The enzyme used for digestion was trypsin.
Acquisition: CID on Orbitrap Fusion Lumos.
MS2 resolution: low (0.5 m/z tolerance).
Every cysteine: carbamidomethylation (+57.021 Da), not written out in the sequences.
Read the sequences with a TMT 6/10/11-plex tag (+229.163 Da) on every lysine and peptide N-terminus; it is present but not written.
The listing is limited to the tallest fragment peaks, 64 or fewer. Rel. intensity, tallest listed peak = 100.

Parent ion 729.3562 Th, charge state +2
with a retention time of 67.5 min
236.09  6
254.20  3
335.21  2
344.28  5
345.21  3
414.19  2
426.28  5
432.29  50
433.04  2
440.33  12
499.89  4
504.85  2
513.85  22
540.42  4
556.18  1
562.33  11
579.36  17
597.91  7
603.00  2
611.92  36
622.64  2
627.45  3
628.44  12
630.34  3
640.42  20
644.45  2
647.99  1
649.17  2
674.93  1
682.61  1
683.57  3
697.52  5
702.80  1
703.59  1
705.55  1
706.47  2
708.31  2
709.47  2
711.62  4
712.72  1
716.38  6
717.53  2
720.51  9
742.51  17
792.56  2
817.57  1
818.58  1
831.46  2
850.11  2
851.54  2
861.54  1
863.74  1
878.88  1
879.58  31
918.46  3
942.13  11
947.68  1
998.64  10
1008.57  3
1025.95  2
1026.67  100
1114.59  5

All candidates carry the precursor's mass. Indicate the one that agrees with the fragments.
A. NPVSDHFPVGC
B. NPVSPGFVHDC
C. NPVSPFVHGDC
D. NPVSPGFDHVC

A. Compare the matched b and y ions: 19 for A, 7 for B, 7 for C and 7 for D.

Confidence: confident, 99%
What each peak is:
y2	236.09
y3	335.21
b1	344.28
y4	432.29
b6++	440.33
b7++	513.85
b3	540.42
b8++	562.33
y5	579.36
b9++	611.92
b4	627.45
b10++	640.42
y6	716.38
y6 13C	717.53
precursor-H2O++	720.51
b5	742.51
a6	851.54
b6	879.58
y8	918.46
a7	998.64
b7-H2O	1008.57
b7	1026.67
y10	1114.59